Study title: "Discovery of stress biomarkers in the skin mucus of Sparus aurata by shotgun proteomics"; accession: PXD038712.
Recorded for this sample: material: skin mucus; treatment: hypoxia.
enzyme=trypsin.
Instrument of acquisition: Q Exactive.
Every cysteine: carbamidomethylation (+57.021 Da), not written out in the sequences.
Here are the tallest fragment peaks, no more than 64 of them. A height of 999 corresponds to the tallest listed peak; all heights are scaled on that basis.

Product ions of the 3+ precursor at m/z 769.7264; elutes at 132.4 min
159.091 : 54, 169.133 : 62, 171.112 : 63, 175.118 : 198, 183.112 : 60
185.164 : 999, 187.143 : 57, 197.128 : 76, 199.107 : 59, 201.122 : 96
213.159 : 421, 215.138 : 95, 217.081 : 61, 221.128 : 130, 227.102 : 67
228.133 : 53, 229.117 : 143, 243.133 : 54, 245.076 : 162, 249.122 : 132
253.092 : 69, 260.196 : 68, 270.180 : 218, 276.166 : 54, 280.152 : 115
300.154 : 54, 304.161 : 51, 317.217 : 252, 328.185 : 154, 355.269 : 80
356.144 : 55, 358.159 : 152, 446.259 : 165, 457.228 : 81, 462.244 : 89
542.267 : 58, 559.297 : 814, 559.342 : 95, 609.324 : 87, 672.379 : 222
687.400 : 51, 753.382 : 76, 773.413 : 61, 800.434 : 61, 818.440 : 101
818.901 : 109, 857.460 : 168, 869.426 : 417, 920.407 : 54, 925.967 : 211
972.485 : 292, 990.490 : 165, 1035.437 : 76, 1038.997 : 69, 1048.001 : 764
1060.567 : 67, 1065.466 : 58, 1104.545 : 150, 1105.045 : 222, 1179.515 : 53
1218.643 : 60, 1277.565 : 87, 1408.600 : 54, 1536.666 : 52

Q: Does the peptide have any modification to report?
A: No reportable modification.

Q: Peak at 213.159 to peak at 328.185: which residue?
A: Here the gap is 115.026, a match for aspartate (D) with its residue mass of 115.027.

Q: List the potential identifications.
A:
1. VLDELTMSRSDLEMQIEGLK, probability 0.99

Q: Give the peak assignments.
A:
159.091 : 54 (none), 169.133 : 62 (none), 171.112 : 63 (internal-GL), 175.118 : 198 (none), 183.112 : 60 (none)
185.164 : 999 (a(2)), 187.143 : 57 (internal-LT-CO), 197.128 : 76 (internal-LT-H2O), 199.107 : 59 (none), 201.122 : 96 (internal-LD-CO)
213.159 : 421 (b(2)), 215.138 : 95 (internal-LT), 217.081 : 61 (internal-DE-CO), 221.128 : 130 (none), 227.102 : 67 (none)
228.133 : 53 (none), 229.117 : 143 (internal-LD), 243.133 : 54 (internal-EL), 245.076 : 162 (internal-DE), 249.122 : 132 (none)
253.092 : 69 (none), 260.196 : 68 (y(2)), 270.180 : 218 (none), 276.166 : 54 (none), 280.152 : 115 (none)
300.154 : 54 (internal-IEG), 304.161 : 51 (none), 317.217 : 252 (y(3)), 328.185 : 154 (b(3)), 355.269 : 80 (none)
356.144 : 55 (none), 358.159 : 152 (internal-LDE), 446.259 : 165 (y(4)), 457.228 : 81 (b(4)), 462.244 : 89 (none)
542.267 : 58 (none), 559.297 : 814 (none), 559.342 : 95 (y(5)), 609.324 : 87 (none), 672.379 : 222 (none)
687.400 : 51 (y(6)), 753.382 : 76 (y(13)(2+)), 773.413 : 61 (none), 800.434 : 61 (y(7)-H2O), 818.440 : 101 (y(7))
818.901 : 109 (y(14)(2+)), 857.460 : 168 (none), 869.426 : 417 (y(15)(2+)), 920.407 : 54 (none), 925.967 : 211 (y(16)(2+))
972.485 : 292 (none), 990.490 : 165 (y(17)(2+)), 1035.437 : 76 (none), 1038.997 : 69 (y(18)-H2O(2+)), 1048.001 : 764 (y(18)(2+))
1060.567 : 67 (y(9)), 1065.466 : 58 (none), 1104.545 : 150 (y(19)(2+)), 1105.045 : 222 (y(19)(2+) 13C), 1179.515 : 53 (none)
1218.643 : 60 (none), 1277.565 : 87 (none), 1408.600 : 54 (none), 1536.666 : 52 (none)

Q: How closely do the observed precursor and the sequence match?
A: m/z calculated: 769.7239. Resulting error: +3.3 ppm.

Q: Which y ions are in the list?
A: y2, y3, y4, y5, y6, y7, y9, y13, y14, y15, y16, y17, y18 and y19.